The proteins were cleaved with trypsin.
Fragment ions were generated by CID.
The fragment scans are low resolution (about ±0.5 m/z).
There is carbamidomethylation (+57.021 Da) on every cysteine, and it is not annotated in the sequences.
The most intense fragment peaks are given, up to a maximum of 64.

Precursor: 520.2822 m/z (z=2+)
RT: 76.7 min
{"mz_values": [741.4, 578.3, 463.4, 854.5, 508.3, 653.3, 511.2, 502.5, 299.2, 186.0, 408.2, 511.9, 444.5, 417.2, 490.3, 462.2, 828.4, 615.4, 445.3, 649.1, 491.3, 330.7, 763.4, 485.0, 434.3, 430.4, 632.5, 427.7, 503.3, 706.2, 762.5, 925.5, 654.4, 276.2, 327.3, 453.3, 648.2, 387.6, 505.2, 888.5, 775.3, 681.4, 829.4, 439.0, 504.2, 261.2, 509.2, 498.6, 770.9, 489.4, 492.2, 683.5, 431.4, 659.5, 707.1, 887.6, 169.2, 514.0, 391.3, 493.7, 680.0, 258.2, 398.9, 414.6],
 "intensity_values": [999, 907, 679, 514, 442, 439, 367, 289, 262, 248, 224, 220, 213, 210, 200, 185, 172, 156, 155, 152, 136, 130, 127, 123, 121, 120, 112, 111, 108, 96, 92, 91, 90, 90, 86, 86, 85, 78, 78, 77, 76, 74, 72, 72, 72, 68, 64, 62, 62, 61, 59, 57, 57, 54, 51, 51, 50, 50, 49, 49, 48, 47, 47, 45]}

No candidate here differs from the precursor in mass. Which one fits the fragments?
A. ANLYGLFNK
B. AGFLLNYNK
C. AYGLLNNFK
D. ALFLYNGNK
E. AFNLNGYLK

Answer: A (ANLYGLFNK). b and y ion matches: 11 for A, 4 for B, 4 for C, 3 for D and 2 for E.

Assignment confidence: secure
Peak annotations:
mz,ion
261.2,y(2)
408.2,y(3)
578.3,y(5)
741.4,y(6)
854.5,y(7)
427.7,y(7)++
485.0,y(8)++
186.0,b(2)
299.2,b(3)
462.2,b(4)
632.5,b(6)
169.2,b(2)-NH3
762.5,b(7)-NH3
434.3,a(4)
511.2,precursor-H2O++